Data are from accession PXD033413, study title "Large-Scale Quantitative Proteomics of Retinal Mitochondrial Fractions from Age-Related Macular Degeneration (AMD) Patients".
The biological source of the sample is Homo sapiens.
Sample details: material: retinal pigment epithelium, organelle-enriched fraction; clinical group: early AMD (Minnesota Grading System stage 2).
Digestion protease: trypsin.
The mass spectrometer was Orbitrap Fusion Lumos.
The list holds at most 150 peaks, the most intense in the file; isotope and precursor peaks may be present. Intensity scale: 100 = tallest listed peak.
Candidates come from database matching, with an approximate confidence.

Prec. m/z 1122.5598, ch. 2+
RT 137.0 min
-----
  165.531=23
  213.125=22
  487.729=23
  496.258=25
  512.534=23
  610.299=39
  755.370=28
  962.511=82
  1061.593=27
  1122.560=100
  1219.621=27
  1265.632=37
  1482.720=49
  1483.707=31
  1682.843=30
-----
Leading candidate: TLTM[Oxidation]VSLGC[Carbamidomethyl]GFVGPVVGGWYK
Match probability: 90%
Modifications: oxidation on M4 and carbamidomethylation on C9 | Precursor error: -3.0 ppm | Matched intensity: 62% | Cleavages seen: 6 of 20 | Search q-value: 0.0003 | Protein: Mitochondrial inner membrane protein Mpv17 (MPV17, P39210) | Measured neutral mass: 2243.105 Da | Order taken from the database: T1-V5, S6-L7, G8-F11, G13-V16, W19-K21
Marked peaks:
ion	m/z
y3	496.258
y5	610.299
y9	962.511
y10	1061.593
precursor 2+	1122.560
y14	1482.720
y16	1682.843